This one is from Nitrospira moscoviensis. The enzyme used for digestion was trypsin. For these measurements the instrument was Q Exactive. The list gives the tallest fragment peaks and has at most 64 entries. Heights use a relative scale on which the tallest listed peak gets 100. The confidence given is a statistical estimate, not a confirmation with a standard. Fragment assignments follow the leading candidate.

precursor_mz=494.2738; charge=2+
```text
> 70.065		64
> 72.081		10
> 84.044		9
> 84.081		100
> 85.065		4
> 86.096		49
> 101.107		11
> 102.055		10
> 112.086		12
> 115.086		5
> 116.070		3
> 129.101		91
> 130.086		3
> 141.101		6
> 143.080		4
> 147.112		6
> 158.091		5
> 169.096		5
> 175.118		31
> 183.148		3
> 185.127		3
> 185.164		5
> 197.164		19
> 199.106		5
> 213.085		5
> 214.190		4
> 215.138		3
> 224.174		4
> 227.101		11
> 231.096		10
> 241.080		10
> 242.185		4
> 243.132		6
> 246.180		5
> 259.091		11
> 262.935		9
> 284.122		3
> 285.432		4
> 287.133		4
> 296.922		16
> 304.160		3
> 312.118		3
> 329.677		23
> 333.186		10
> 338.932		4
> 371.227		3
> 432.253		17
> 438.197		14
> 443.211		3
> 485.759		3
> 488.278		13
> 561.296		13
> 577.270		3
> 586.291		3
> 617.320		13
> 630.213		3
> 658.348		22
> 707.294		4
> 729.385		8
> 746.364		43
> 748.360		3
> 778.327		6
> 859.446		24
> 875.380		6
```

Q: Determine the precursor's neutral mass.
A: Neutral mass: 986.533 Da; formula: (m/z − 1.00728) × 2.

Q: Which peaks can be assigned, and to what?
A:
y1 +R 175.118
y2 +E 304.160
y4 +AL 488.278
y5 +E 617.320
y6 +E 746.364
y7 +I 859.446
b2 +KI 242.185
b3 +E 371.227
y1-NH3 158.091
y2-NH3 287.133
b2-H2O 224.174
a1 101.107
a2 214.190
parent-NH3(2+) 485.759
int(IEEA) 443.211
imm E-H2O 84.044
imm K-NH3 84.081
imm L/I 86.096
imm E 102.055
imm R-NH3 112.086

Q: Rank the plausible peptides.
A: KIEEALER (almost certain)
Probably co-isolated: EEAPEVSAR [z=2] - b2 259.091, y3 333.186, y4 432.253, y5 561.296, y6 658.348, y7 729.385